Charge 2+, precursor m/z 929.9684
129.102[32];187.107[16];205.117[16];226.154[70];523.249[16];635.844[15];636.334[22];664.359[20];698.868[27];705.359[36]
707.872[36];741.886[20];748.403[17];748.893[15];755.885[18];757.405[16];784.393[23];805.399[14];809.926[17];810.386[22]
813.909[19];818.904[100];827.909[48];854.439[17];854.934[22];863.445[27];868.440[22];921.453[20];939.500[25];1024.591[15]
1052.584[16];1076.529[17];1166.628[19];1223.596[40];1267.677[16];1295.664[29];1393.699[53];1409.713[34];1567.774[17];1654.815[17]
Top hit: [Gln->pyro-Glu]-QEPKGIFRINENTGSVS [0.99]
Modifications: cyclisation to pyroglutamate on the N-terminus
Mass error: +0.1 ppm
Share of listed intensity explained: 69%
Organism: Homo sapiens
Order not fixed by the main ion series: Q1-E2, P3-K4, V16-S17
Peaks accounted for: 187.11 y2-H2O, 205.12 y2, 226.15 int. PK, 523.25 b5, 636.33 b6, 705.36 b12^2, 755.89 b13^2, 784.39 b14^2, 809.93 y15^2, 818.90 b15-H2O^2, 827.91 b15^2, 868.44 b16-H2O^2, 921.45 precursor-NH3^2, 939.50 b8, 1024.59 a9, 1052.58 b9, 1076.53 y10, 1166.63 b10, 1223.60 y11, 1267.68 a11, 1295.66 b11, 1393.70 y13, 1409.71 b12, 1567.77 b14, 1654.82 b15

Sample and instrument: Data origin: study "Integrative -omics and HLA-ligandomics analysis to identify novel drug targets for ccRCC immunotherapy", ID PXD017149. Sample: Homo sapiens. Undigested sample; no protease applied. The instrument in this experiment was LTQ Orbitrap; ions were fragmented by HCD.